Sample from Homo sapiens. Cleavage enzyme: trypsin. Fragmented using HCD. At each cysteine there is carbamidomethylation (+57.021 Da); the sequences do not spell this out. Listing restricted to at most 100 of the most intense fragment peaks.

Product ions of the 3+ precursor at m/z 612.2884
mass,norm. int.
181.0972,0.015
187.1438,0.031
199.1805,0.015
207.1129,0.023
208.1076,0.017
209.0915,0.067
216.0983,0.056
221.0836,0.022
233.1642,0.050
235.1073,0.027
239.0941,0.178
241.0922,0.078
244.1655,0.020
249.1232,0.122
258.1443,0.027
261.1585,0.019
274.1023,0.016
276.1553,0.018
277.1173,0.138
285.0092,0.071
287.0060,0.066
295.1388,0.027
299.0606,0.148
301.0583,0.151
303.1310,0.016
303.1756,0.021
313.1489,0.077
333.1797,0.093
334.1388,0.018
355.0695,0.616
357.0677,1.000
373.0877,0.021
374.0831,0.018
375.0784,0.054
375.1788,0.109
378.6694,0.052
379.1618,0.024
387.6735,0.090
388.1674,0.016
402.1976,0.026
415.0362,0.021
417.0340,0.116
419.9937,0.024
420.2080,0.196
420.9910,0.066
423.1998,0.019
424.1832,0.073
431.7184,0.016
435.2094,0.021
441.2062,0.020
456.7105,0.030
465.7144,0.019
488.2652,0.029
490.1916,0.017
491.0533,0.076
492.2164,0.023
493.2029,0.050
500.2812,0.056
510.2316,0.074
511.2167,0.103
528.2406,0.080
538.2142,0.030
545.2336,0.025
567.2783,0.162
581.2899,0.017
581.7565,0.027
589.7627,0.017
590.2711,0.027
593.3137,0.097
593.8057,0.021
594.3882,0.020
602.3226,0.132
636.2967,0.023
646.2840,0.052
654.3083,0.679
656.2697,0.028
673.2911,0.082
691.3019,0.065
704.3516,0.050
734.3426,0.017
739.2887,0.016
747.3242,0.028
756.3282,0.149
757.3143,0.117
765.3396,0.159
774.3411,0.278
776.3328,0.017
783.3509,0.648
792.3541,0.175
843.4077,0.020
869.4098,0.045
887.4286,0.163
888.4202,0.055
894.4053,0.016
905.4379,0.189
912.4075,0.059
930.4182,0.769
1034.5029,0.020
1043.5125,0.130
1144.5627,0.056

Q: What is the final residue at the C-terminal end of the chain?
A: Lysine (K).

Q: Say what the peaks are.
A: 276.1553 y2; 333.1797 y3; 420.2080 y4; 567.2783 y5; 654.3083 y6; 783.3509 y7; 930.4182 y8; 465.7144 y8++; 1043.5125 y9; 1144.5627 y10; 313.1489 b3; 441.2062 b4; 528.2406 b5; 691.3019 b6; 792.3541 b7; 905.4379 b8; 258.1443 y2-H2O; 402.1976 y4-H2O; 636.2967 y6-H2O; 765.3396 y7-H2O; 912.4075 y8-H2O; 456.7105 y8-H2O++; 208.1076 b2-H2O; 209.0915 b2-NH3; 295.1388 b3-H2O; 423.1998 b4-H2O; 424.1832 b4-NH3; 510.2316 b5-H2O; 511.2167 b5-NH3; 673.2911 b6-H2O; 774.3411 b7-H2O; 887.4286 b8-H2O; 888.4202 b8-NH3; 1034.5029 b9-H2O; 207.1129 internal SF-CO; 216.0983 internal SQ; 233.1642 internal LF-CO; 235.1073 internal SF; 249.1232 internal FE-CO; 261.1585 internal LF; 274.1023 internal SGE; 277.1173 internal FE; 303.1310 internal SQS; 379.1618 internal QSY

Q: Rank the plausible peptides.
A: QPSQSYTLFESFSGEK (0.99)

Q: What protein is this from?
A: Oncostatin-M-specific receptor subunit beta (OSMR, Q99650), residues 270 to 285.

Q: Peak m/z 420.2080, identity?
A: It is y4 at m/z 420.2080: the last 4 residues (SGEK), charge 1+.

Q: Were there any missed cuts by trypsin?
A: Missed cleavages: none.

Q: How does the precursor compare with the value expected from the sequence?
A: Referenced to the computed m/z of 612.2880, the error is +0.7 ppm.